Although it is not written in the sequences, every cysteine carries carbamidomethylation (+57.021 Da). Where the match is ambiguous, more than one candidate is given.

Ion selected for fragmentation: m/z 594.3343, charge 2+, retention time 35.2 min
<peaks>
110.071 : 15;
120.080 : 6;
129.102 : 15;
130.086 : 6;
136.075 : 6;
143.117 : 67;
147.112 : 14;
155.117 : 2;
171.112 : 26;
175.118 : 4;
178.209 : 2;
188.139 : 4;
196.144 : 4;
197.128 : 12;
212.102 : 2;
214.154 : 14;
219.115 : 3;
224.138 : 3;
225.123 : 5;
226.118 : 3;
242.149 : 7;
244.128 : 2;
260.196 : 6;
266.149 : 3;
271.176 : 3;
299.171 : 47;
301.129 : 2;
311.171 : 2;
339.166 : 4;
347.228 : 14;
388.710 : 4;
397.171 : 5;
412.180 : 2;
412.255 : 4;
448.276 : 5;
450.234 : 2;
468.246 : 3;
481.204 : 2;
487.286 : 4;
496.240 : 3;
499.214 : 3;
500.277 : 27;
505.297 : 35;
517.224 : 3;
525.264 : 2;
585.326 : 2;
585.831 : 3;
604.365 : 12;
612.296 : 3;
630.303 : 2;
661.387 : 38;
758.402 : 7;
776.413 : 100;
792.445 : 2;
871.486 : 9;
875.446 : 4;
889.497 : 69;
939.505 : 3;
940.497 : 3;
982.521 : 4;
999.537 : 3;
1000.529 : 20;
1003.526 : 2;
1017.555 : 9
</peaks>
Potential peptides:
1) GIQLN[Deamidated]GVGTSIK | 0.99
Chemical formula: C51H90N14O18
Theoretical neutral mass: 1186.6558 Da
Bonds covered: 10 of 11
Protein: Candidate beta-glucosidase Glycoside hydrolase family 3 (Fjoh_3392, A5FEF5)
Species: Flavobacterium johnsoniae
Observed mass: 1186.654 Da
Order not fixed by the main ion series: G1-I2
Matched peaks:
776.413  y8
889.497  y9
143.117  a2
299.171  b3
661.387  y7
505.297  y5
500.277  y10-H2O 2+
171.112  b2
1000.529  y10-NH3
129.102  y1-H2O
214.154  internal IQ-CO
147.112  y1
347.228  y3
604.365  y6
871.486  y9-H2O
1017.555  y10
242.149  internal IQ
758.402  y8-H2O
260.196  y2
130.086  y1-NH3
448.276  y4
388.710  y8 2+
412.255  b4
487.286  y5-H2O
999.537  y10-H2O
271.176  a3
585.831  parent-H2O 2+ isotope
585.326  parent-H2O 2+

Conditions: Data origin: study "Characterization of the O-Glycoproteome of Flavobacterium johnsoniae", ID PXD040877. organism=Flavobacterium johnsoniae UW101. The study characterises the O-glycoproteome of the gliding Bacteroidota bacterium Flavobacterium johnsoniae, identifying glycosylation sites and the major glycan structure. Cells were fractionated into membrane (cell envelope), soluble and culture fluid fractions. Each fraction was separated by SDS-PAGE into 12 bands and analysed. The protein sample was treated with trypsin for digestion. Instrument: Orbitrap Fusion Lumos.